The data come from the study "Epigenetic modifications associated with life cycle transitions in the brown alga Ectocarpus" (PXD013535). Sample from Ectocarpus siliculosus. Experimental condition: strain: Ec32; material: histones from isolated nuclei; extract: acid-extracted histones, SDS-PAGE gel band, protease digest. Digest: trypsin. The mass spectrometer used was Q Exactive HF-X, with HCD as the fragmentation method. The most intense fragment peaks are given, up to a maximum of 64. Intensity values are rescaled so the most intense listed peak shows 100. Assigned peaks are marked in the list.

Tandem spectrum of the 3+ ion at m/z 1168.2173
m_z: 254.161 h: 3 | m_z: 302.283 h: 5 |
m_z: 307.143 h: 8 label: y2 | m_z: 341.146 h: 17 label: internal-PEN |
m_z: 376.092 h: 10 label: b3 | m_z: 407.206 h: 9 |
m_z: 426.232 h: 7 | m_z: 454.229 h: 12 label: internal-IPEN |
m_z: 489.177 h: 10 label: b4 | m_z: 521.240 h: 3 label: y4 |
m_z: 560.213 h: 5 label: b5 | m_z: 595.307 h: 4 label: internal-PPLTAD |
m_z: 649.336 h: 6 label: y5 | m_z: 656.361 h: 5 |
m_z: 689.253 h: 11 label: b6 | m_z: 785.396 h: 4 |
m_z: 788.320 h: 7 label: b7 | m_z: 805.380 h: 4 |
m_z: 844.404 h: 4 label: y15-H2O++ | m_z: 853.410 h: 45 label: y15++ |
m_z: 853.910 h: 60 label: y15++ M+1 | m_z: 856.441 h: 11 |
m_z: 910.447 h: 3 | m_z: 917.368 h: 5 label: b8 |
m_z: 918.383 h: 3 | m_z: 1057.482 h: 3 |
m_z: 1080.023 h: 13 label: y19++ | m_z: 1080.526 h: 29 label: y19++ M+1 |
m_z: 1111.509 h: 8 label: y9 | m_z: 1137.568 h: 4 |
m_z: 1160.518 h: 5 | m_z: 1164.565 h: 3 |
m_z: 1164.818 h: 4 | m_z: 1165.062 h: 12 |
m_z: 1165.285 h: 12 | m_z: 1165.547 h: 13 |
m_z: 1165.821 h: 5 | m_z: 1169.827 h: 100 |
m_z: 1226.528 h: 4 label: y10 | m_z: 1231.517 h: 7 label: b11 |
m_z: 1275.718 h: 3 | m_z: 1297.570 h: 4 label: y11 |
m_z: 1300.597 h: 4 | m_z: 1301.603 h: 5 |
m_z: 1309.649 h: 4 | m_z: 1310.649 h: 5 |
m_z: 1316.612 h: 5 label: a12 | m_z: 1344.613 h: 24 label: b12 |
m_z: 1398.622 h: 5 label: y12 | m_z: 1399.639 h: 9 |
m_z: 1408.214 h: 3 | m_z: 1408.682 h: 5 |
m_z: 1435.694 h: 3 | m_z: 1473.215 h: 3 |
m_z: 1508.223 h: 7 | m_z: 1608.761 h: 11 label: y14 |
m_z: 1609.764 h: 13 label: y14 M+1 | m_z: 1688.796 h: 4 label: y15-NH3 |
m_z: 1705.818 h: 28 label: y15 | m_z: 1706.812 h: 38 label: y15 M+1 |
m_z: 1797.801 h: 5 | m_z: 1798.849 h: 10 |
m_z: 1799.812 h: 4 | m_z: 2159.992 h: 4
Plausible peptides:
#1 SHC[Trioxidation]IAEVEKDAIPENLPPLTADFAEDKDVC[Carbamidomethyl]K	fairly high
PTMs: trioxidation on C3 and carbamidomethylation on C30
Molecular formula: C149H236N38O55S2
Theoretical neutral mass: 3501.6280 Da
Precursor error: +0.6 ppm
Intensity explained: 58%
Cleavages seen: 17 of 30
Order taken from the database: S1-C3, K9-A11, P13-L16, P18-L19, F23-D26, D28-V29, C30-K31